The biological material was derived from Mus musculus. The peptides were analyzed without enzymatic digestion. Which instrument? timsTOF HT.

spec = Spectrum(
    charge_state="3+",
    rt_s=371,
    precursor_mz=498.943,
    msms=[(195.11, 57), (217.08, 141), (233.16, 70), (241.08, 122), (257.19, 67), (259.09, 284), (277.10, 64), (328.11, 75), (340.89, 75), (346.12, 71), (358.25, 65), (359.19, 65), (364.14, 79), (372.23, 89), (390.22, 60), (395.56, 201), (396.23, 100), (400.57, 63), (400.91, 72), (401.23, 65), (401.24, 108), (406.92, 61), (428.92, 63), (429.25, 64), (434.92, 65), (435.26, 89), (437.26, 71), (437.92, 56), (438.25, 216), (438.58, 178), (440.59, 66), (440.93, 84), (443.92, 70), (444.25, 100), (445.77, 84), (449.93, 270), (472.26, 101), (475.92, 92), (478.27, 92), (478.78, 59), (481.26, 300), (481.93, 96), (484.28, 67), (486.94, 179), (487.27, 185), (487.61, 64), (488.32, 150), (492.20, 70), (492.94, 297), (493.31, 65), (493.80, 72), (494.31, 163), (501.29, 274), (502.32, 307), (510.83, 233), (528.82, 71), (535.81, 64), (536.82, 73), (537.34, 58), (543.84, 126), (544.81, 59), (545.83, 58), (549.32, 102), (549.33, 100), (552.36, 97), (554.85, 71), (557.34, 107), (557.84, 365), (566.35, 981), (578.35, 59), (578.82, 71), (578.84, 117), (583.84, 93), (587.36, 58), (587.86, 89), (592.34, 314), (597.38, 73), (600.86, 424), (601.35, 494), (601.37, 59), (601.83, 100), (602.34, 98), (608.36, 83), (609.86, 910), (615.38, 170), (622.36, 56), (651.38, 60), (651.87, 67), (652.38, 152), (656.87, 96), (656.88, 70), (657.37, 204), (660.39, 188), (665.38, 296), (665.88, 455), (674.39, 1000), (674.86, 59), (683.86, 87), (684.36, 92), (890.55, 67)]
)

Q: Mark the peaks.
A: 277.10 y2 +EE | 364.14 y3 +S | 492.20 y4 +Q | 683.86 y11²⁺ | 257.19 b2 +KK | 358.25 b3 +T | 615.38 b5 +KE | 890.55 b7 +KF | 445.77 b7²⁺ | 502.32 b8²⁺ +L | 566.35 b9²⁺ +Q | 609.86 b10²⁺ +S | 674.39 b11²⁺ +E | 259.09 y2-H2O | 346.12 y3-H2O | 674.86 y11-H2O²⁺ | 597.38 b5-H2O | 437.26 b7-NH3²⁺ | 493.31 b8-H2O²⁺ | 493.80 b8-NH3²⁺ | 557.34 b9-H2O²⁺ | 557.84 b9-NH3²⁺ | 600.86 b10-H2O²⁺ | 601.35 b10-NH3²⁺ | 665.38 b11-H2O²⁺ | 665.88 b11-NH3²⁺ | 492.94 p-H2O³⁺ | 359.19 TKE internal | 684.36 y11²⁺ isotope

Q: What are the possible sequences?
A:
1. KKTKEKFLQSEE: almost certain, 99%

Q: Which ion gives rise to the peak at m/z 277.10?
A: The m/z 277.10 peak is y2, meaning the last 2 residues (EE), charge 1+.

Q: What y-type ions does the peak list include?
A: y2, y3, y4 and y11.